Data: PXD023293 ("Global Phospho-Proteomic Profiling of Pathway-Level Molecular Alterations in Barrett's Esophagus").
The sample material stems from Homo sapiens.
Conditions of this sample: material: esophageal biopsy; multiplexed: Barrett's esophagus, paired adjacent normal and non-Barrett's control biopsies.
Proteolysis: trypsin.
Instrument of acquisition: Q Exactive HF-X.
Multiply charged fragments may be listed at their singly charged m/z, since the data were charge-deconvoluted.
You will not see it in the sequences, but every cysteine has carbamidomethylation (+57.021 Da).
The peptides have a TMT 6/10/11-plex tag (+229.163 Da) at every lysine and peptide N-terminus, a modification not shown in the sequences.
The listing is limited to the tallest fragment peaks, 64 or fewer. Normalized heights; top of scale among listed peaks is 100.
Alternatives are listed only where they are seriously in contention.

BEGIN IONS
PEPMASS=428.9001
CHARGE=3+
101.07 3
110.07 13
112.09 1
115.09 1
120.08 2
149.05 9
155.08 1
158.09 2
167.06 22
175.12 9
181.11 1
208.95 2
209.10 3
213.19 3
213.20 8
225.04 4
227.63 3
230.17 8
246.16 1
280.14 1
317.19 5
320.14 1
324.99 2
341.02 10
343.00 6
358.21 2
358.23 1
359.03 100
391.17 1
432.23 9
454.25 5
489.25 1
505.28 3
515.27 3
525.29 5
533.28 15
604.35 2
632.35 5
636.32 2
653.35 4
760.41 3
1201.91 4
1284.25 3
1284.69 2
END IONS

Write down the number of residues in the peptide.
The peptide is 10 residues long.

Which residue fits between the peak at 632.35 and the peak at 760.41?
Peak-to-peak difference 128.06; matches glutamine (Q), residue mass 128.06.

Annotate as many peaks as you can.
175.12 → y1
246.16 → y2
317.19 → y3
454.25 → y4
227.63 → y4++
525.29 → y5
653.35 → y6
432.23 → b2
533.28 → b3
632.35 → b4
760.41 → b5
158.09 → y1-NH3
636.32 → y6-NH3
515.27 → b3-H2O
505.28 → a3
604.35 → a4
1284.69 → prec
280.14 → internal AHA
101.07 → immonium Q
110.07 → immonium H
112.09 → immonium R-NH3
230.17 → cleaved tag

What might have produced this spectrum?
SDTVQAHAAR, probability 99%

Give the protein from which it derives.
Synaptopodin-2 (SYNPO2, Q9UMS6), residues 890 to 899.

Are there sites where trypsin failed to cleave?
Count: 0.

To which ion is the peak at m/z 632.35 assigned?
m/z 632.35 is identified as b4, representing the first 4 residues (SDTV), charge 1+.

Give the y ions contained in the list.
y1, y2, y3, y4, y5 and y6.